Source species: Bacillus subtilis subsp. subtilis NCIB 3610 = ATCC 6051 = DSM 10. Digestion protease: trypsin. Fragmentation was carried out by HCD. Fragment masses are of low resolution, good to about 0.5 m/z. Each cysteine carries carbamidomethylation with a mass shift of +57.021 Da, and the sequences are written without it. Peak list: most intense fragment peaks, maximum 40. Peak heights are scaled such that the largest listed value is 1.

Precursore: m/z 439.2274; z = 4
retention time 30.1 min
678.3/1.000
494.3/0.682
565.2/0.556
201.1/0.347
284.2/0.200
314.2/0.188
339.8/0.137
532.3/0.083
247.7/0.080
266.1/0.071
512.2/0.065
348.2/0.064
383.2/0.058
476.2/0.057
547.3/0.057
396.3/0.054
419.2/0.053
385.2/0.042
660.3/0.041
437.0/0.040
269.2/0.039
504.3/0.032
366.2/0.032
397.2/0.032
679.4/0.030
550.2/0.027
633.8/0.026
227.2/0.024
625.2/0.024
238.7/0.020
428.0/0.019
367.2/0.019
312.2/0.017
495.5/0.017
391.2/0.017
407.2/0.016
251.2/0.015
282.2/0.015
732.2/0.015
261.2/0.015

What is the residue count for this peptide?
Number of residues: 15.

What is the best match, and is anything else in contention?
IM(+15.99)VKPDSINDLEAHR - almost certain, 99%

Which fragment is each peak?
247.7 [y4-H2O++ or y6+++] | 284.2 [b5-H2O++] | 366.2 [y3-NH3] | 383.2 [y3] | 494.3 [y4-H2O] | 495.5 [y4-H2O isotope] | 512.2 [y4] | 565.2 [b10++] | 633.8 [y11++]

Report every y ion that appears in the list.
y3, y4 and y11.